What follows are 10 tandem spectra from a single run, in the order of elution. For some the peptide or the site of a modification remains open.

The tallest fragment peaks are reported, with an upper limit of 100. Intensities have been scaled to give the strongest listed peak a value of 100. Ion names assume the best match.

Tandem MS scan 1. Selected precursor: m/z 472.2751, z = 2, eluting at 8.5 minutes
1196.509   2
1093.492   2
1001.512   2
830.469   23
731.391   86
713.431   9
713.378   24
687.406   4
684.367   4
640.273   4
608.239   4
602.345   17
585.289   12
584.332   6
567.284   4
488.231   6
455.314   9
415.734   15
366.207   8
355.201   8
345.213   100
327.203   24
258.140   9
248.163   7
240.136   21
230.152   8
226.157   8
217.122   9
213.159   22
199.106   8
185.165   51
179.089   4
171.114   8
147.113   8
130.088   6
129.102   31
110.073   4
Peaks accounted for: 147.11 [y1]; 248.16 [y2]; 345.21 [y3]; 602.35 [y5]; 731.39 [y6]; 366.21 [y6++]; 830.47 [y7]; 415.73 [y7++]; 213.16 [b2]; 129.10 [y1-H2O]; 130.09 [y1-NH3]; 230.15 [y2-H2O]; 327.20 [y3-H2O]; 584.33 [y5-H2O]; 713.38 [y6-H2O]; 185.17 [a2]; 171.11 [internal PT-CO]; 199.11 [internal PT]; 226.16 [internal KP]
Possible sequences:
#1 LVEEKPTK, confident, 99%
Modifications: none | Monoisotopic mass: 942.5386 Da | Precursor mass error: -3.1 ppm | Protein's organism: Oryctolagus cuniculus

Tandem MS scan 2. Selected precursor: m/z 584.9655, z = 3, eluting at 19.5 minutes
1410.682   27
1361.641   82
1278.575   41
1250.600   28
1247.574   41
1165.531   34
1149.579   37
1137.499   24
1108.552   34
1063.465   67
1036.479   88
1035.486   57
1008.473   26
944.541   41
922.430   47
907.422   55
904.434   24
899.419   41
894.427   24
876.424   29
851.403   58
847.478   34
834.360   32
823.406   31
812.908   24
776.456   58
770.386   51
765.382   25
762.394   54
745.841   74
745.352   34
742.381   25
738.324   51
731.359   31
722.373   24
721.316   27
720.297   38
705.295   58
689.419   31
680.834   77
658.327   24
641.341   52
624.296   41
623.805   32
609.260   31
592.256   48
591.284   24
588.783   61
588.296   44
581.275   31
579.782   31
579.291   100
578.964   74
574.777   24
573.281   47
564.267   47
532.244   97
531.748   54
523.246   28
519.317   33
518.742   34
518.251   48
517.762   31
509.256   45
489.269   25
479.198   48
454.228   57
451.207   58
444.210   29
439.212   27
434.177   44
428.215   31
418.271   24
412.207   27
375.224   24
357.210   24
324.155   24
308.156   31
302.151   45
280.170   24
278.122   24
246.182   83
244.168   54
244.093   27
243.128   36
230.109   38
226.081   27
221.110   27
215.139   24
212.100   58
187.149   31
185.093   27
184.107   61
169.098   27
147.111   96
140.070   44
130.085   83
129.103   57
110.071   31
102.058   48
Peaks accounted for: 147.11 [y1]; 246.18 [y2]; 375.22 [y3]; 489.27 [y4]; 641.34 [y11++]; 1410.68 [y12]; 762.39 [y13++]; 812.91 [y14++]; 894.43 [b7]; 129.10 [y1-H2O]; 130.09 [y1-NH3]; 357.21 [y3-H2O]; 212.10 [b2-H2O]; 454.23 [b4-H2O]; 591.28 [b5-H2O]; 721.32 [b6-NH3]; 876.42 [b7-H2O]; 439.21 [b7-NH3++]; 1063.47 [b9-NH3]; 531.75 [b9-H2O++]; 532.24 [b9-NH3++]; 588.30 [b10-H2O++]; 588.78 [b10-NH3++]; 623.81 [b11-H2O++]; 624.30 [b11-NH3++]; 1361.64 [b12-NH3]; 680.83 [b12-H2O++]; 745.35 [b13-H2O++]; 745.84 [b13-NH3++]; 578.96 [precursor-H2O+++]; 579.29 [precursor-NH3+++]; 428.22 [internal ELAN]; 110.07 [immonium H]
Possible sequences:
#1 QTLEHERGELANEVK, confident, 99%
Modifications: none | Monoisotopic mass: 1751.8802 Da | Precursor mass error: -3.2 ppm | Protein's organism: Oryctolagus cuniculus

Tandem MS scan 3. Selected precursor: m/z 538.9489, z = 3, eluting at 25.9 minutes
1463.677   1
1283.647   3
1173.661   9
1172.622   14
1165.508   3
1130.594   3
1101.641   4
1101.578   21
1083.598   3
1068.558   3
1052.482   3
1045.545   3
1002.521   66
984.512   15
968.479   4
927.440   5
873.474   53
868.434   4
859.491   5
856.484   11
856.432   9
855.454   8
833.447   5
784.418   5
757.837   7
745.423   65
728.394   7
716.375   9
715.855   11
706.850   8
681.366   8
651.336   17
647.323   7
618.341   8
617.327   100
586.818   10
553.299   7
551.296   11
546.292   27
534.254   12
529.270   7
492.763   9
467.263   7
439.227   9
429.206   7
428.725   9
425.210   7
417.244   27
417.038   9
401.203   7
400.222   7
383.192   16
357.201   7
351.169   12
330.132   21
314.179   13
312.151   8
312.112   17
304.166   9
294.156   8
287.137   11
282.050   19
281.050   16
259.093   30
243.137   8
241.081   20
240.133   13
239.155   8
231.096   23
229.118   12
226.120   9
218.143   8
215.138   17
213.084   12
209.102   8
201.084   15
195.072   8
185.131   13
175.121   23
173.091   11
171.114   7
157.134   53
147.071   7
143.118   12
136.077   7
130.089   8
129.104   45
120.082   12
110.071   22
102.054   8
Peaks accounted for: 175.12 [y1]; 304.17 [y2]; 417.24 [y3]; 546.29 [y4]; 617.33 [y5]; 745.42 [y6]; 873.47 [y7]; 1002.52 [y8]; 1101.58 [y9]; 551.30 [y9++]; 1172.62 [y10]; 586.82 [y10++]; 651.34 [y11++]; 715.86 [y12++]; 185.13 [b2]; 287.14 [y2-NH3]; 400.22 [y3-NH3]; 529.27 [y4-NH3]; 728.39 [y6-NH3]; 855.45 [y7-H2O]; 428.73 [y7-NH3++]; 984.51 [y8-H2O]; 492.76 [y8-H2O++]; 1083.60 [y9-H2O]; 1283.65 [y11-H2O]; 706.85 [y12-H2O++]; 425.21 [b4-H2O]; 157.13 [a2]; 143.12 [internal AV-CO]; 171.11 [internal AV]; 229.12 [internal VE]; 231.10 [internal EE-CO]; 241.08 [internal EE-H2O]; 259.09 [internal EE]; 330.13 [internal EEA]; 102.05 [immonium E]
Possible sequences:
#1 ALEEAVEQKAELER, confident, 99%
Modifications: none | Monoisotopic mass: 1613.8261 Da | Precursor mass error: -0.7 ppm | Protein's organism: Oryctolagus cuniculus

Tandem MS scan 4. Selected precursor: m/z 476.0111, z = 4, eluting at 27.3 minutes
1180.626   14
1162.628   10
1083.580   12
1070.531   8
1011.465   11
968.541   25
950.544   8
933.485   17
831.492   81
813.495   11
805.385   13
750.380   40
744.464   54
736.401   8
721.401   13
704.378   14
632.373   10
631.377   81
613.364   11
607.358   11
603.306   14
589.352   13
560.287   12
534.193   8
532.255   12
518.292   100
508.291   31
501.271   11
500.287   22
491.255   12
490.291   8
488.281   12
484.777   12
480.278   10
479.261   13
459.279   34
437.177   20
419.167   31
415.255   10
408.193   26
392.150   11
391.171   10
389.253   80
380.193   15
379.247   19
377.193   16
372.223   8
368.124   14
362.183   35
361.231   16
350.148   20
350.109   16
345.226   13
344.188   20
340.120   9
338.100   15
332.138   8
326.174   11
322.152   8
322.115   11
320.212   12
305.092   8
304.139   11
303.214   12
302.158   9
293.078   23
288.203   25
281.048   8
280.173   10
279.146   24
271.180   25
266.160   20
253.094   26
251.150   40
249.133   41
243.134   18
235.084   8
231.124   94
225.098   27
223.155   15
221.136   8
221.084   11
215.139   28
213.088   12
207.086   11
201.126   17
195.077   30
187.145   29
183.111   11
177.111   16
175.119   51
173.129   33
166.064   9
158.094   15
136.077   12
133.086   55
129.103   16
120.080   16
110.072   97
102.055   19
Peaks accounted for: 175.12 [y1]; 288.20 [y2]; 389.25 [y3]; 518.29 [y4]; 631.38 [y5]; 744.46 [y6]; 831.49 [y7]; 968.54 [y8]; 484.78 [y8++]; 1083.58 [y9]; 1180.63 [y10]; 266.16 [b2]; 379.25 [b3]; 508.29 [b4]; 607.36 [b5]; 721.40 [b6]; 933.49 [b8]; 1070.53 [b9]; 158.09 [y1-NH3]; 271.18 [y2-NH3]; 372.22 [y3-NH3]; 500.29 [y4-H2O]; 501.27 [y4-NH3]; 613.36 [y5-H2O]; 813.50 [y7-H2O]; 950.54 [y8-H2O]; 1162.63 [y10-H2O]; 249.13 [b2-NH3]; 361.23 [b3-H2O]; 491.26 [b4-NH3]; 589.35 [b5-H2O]; 704.38 [b6-NH3]; 187.15 [internal TL-CO]; 207.09 [internal HS-H2O]; 213.09 [internal PD]; 215.14 [internal TL]; 223.16 [internal HL-CO]; 225.10 [internal HS]; 243.13 [internal LE]; 251.15 [internal HL]; 253.09 [internal DH]; 350.15 [internal PDH]; 362.18 [internal HLE-H2O]; 380.19 [internal HLE]; 437.18 [internal PDHS]; 479.26 [internal HLEV]; 102.06 [immonium E]; 110.07 [immonium H]
Possible sequences:
#1 KHLEVNPDHSIIETLR, confident, 99%
Modifications: none | Monoisotopic mass: 1900.0167 Da | Precursor mass error: -0.7 ppm

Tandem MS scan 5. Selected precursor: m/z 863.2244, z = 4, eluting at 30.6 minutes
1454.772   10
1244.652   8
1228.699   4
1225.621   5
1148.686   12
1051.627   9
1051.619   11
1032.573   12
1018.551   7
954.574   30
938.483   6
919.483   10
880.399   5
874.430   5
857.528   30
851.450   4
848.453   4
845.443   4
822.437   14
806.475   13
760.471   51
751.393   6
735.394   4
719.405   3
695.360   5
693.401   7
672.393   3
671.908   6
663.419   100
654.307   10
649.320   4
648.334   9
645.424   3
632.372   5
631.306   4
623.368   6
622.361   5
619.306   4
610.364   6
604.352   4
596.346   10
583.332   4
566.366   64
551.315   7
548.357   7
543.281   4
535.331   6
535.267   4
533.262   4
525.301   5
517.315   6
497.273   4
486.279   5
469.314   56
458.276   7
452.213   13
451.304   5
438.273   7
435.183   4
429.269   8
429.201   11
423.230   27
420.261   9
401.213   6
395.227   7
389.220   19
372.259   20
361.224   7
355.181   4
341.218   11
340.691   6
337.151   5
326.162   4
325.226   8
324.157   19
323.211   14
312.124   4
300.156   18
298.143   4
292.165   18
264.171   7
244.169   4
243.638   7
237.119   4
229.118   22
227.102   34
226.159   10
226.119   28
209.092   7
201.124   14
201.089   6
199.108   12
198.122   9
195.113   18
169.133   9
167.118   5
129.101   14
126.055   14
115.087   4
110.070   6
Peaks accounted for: 372.26 [y3]; 469.31 [y4]; 566.37 [y5]; 663.42 [y6]; 760.47 [y7]; 857.53 [y8]; 429.27 [y8++]; 954.57 [y9]; 1051.63 [y10]; 1148.69 [y11]; 623.37 [y12++]; 671.91 [y13++]; 229.12 [b2]; 300.16 [b3]; 429.20 [b4]; 654.31 [b6]; 880.40 [b8]; 129.10 [y1-H2O]; 451.30 [y4-H2O]; 1228.70 [y12-NH3]; 201.12 [a2]; 167.12 [internal PP-CO]; 195.11 [internal PP]; 198.12 [internal PQ-CO]; 199.11 [internal EP-CO]; 201.09 [internal EA]; 209.09 [internal EP-H2O]; 226.12 [internal PQ]; 227.10 [internal EP]; 292.17 [internal PPP]; 324.16 [internal PEP]; 325.23 [internal PVK]; 389.22 [internal PPPP]; 420.26 [internal PPPK]; 452.21 [internal EPQP]; 517.32 [internal PPPPK]; 525.30 [internal PVKAE]; 551.32 [internal PEPVK]; 648.33 [internal PQPEPV]; 649.32 [internal PEPVPE]
Possible sequences:
#1 VEAEPQPEPVPEPVKAEAPLPPPPPPPPPPPKK, confident, 99%
Modifications: none | Monoisotopic mass: 3448.8646 Da | Precursor mass error: +1.1 ppm | Protein's organism: Oryctolagus cuniculus

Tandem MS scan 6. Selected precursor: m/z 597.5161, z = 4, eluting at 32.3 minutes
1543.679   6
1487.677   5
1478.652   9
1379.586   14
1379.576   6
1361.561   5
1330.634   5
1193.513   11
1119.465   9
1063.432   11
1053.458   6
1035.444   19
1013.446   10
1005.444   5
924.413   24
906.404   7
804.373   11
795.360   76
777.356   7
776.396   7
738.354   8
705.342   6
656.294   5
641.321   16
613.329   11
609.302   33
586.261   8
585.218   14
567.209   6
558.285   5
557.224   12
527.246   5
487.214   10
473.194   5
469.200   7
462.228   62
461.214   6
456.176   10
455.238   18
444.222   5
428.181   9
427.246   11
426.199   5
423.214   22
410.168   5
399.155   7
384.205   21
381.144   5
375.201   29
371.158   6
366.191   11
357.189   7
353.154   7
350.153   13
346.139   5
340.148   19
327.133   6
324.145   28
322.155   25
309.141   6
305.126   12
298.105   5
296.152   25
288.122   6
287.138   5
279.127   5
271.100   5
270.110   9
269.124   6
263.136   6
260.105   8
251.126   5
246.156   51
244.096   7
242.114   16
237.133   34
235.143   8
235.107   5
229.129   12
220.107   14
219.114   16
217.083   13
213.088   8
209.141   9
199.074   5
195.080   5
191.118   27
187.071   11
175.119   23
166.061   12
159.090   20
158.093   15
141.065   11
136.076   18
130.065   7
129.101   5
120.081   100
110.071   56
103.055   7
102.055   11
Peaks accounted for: 175.12 [y1]; 246.16 [y2]; 375.20 [y3]; 462.23 [y4]; 609.30 [y5]; 738.35 [y6]; 795.36 [y7]; 924.41 [y8]; 1053.46 [y9]; 1035.44 [y17++]; 219.11 [b2]; 455.24 [b4]; 641.32 [b5]; 804.37 [b6]; 158.09 [y1-NH3]; 229.13 [y2-NH3]; 357.19 [y3-H2O]; 444.22 [y4-H2O]; 296.15 [y5-H2O++]; 777.36 [y7-H2O]; 906.40 [y8-H2O]; 191.12 [a2]; 427.25 [a4]; 613.33 [a5]; 187.07 [internal GE]; 199.07 [internal SE-H2O]; 209.14 [internal VH-CO]; 217.08 [internal SE]; 235.11 [internal FS]; 237.13 [internal VH]; 244.10 [internal GEG]; 270.11 [internal SEA-H2O]; 288.12 [internal SEA]; 322.16 [internal WY-CO]; 324.15 [internal HW]; 350.15 [internal WY]; 384.21 [internal FVH]; 423.21 [internal VHW]; 102.06 [immonium E]; 110.07 [immonium H]; 120.08 [immonium F]; 136.08 [immonium Y]; 159.09 [immonium W]
Possible sequences:
#1 AFVHWYMGEGREEGEFSEAR, confident, 99%
Modifications: none | Monoisotopic mass: 2386.0437 Da | Precursor mass error: -3.5 ppm | Protein's organism: Oryctolagus cuniculus

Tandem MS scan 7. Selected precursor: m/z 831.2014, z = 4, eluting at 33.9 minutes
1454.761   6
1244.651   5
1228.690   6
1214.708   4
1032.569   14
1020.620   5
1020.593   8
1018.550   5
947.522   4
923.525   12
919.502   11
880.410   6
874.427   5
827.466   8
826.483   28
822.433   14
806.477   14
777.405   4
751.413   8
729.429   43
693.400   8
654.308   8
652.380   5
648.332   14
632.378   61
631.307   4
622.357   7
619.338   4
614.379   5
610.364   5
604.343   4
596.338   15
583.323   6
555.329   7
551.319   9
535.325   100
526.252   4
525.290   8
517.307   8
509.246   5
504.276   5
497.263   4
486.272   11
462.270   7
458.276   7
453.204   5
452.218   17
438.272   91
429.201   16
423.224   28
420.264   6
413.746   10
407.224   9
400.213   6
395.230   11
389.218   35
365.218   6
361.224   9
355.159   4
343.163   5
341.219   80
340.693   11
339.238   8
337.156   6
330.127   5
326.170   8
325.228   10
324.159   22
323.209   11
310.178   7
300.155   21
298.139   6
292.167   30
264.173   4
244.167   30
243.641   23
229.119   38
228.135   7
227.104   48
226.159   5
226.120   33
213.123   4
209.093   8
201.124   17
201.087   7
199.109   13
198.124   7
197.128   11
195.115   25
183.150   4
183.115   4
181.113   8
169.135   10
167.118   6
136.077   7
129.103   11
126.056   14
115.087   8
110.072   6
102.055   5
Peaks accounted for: 244.17 [y2]; 341.22 [y3]; 438.27 [y4]; 535.33 [y5]; 632.38 [y6]; 729.43 [y7]; 365.22 [y7++]; 826.48 [y8]; 413.75 [y8++]; 923.53 [y9]; 462.27 [y9++]; 1020.59 [y10]; 1214.71 [y12]; 229.12 [b2]; 300.16 [b3]; 429.20 [b4]; 526.25 [b5]; 654.31 [b6]; 880.41 [b8]; 129.10 [y1-H2O]; 323.21 [y3-H2O]; 420.26 [y4-H2O]; 201.12 [a2]; 167.12 [internal PP-CO]; 169.14 [internal PV-CO]; 195.12 [internal PP]; 197.13 [internal PV]; 198.12 [internal PQ-CO]; 199.11 [internal EP-CO]; 201.09 [internal EA]; 209.09 [internal EP-H2O]; 226.12 [internal PQ]; 227.10 [internal EP]; 292.17 [internal PPP]; 298.14 [internal AEP]; 324.16 [internal PEP]; 326.17 [internal EPV]; 389.22 [internal PPPP]; 423.22 [internal PEPV]; 452.22 [internal EPQP]; 486.27 [internal PPPPP]; 551.32 [internal PEPVK]; 583.32 [internal PPPPPP]; 596.34 [internal PVKAEA]; 622.36 [internal PEPVKA]; 648.33 [internal PQPEPV]; 102.06 [immonium E]
Possible sequences:
#1 VEAEPQPEPVPEPVKAEAPLPPPPPPPPPPPK, confident, 99%
Modifications: none | Monoisotopic mass: 3320.7697 Da | Precursor mass error: +2.1 ppm | Protein's organism: Oryctolagus cuniculus

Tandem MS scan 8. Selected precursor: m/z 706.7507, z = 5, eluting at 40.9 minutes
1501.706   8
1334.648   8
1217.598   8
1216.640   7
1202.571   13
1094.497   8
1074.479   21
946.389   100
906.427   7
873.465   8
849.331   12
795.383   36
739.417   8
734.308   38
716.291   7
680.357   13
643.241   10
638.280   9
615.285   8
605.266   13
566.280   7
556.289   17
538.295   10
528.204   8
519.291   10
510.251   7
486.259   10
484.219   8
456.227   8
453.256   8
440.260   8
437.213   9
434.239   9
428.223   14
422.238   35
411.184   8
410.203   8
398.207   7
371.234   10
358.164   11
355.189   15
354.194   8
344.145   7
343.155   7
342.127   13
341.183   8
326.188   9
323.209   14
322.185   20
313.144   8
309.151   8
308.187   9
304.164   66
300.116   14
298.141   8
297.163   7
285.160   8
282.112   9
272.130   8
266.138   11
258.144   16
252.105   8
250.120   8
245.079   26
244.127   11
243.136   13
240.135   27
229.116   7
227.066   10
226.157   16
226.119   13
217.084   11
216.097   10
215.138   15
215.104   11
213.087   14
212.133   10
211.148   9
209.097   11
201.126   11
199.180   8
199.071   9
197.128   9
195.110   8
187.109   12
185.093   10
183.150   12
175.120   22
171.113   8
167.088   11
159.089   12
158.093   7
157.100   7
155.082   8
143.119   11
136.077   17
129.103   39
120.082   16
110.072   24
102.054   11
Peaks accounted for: 175.12 [y1]; 304.16 [y2]; 605.27 [y4]; 734.31 [y5]; 849.33 [y6]; 946.39 [y7]; 1074.48 [y8]; 1202.57 [y9]; 1501.71 [y12]; 906.43 [y23+++]; 258.14 [b3]; 371.23 [b4]; 158.09 [y1-NH3]; 716.29 [y5-H2O]; 240.14 [b3-H2O]; 1216.64 [b12-H2O]; 300.12 [internal DPS]; 323.21 [internal PPK]; 341.18 [internal KPD]; 342.13 [internal PDE]; 344.15 [internal EDV]; 422.24 [internal PPIN]; 486.26 [internal KEID]; 519.29 [internal PPINP]; 528.20 [internal PDEW]; 680.36 [internal PPKEID]; 102.05 [immonium E]
Possible sequences:
#1 GSLLEDVVPPINPPKEIDDPSDKKPDEWDER, fairly confident, 90%
Modifications: none | Monoisotopic mass: 3528.7260 Da | Precursor mass error: -2.5 ppm | Protein's organism: Oryctolagus cuniculus

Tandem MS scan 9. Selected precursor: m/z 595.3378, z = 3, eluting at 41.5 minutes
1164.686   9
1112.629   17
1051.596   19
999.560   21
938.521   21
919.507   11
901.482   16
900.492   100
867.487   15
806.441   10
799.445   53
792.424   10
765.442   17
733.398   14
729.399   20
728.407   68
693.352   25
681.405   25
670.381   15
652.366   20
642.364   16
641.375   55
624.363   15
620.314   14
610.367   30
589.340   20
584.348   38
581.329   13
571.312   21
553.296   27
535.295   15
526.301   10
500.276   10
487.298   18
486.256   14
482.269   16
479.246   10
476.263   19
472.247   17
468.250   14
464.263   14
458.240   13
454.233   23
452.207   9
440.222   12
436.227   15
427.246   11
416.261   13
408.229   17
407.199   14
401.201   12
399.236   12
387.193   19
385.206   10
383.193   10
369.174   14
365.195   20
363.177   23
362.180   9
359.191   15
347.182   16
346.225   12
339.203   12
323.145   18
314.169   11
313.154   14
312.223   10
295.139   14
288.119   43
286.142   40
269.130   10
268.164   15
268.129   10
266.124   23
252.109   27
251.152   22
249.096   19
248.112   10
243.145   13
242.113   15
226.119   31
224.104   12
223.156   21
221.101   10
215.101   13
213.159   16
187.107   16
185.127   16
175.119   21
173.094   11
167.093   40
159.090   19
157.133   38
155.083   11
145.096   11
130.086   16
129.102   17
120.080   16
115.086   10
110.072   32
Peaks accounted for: no assignments
Possible sequences: unassigned

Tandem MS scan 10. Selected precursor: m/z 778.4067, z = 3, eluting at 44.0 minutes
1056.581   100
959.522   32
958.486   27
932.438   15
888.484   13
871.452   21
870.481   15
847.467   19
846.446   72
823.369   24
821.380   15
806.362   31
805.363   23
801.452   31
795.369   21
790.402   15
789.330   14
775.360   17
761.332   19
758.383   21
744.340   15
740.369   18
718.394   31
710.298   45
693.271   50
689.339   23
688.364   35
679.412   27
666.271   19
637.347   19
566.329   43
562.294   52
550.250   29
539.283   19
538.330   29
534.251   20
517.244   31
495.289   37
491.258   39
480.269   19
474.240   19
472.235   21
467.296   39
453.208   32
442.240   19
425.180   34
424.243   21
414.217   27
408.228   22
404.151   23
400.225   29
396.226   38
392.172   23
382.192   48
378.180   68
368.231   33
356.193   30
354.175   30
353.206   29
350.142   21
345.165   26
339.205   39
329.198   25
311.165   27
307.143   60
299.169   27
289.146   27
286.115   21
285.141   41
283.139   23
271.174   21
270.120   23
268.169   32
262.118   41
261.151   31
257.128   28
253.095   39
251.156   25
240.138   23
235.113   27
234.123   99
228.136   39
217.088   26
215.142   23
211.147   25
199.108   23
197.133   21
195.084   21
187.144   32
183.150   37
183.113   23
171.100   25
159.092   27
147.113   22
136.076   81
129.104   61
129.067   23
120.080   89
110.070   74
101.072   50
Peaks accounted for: 147.11 [y1]; 307.14 [y2]; 378.18 [y3]; 491.26 [y4]; 562.29 [y5]; 718.39 [y7]; 846.45 [y9]; 959.52 [y10]; 480.27 [y10++]; 1056.58 [y11]; 262.12 [b2]; 425.18 [b3]; 710.30 [b7]; 823.37 [b8]; 474.24 [y4-NH3]; 693.27 [b7-NH3]; 805.36 [b8-H2O]; 234.12 [a2]; 286.12 [internal GGNG]; 299.17 [internal AQV]; 356.19 [internal VGAQ]; 495.29 [internal PLGAGV]; 101.07 [immonium Q]; 120.08 [immonium F]; 136.08 [immonium Y]
Possible sequences:
#1 NFYGGNGIVGAQVPLGAGVALAC(+57.02)K, confident, 99%
Modifications: carbamidomethylation on C23 | Monoisotopic mass: 2332.1998 Da | Precursor mass error: -0.6 ppm | Protein's organism: Oryctolagus cuniculus

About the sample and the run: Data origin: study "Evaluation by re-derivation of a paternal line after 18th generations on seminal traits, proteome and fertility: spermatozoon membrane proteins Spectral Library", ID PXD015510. The sample material stems from Oryctolagus cuniculus cuniculus. Experimental condition: strain: paternal line R; material: spermatozoa. Protease for the digest: trypsin. Instrument: TripleTOF 5600.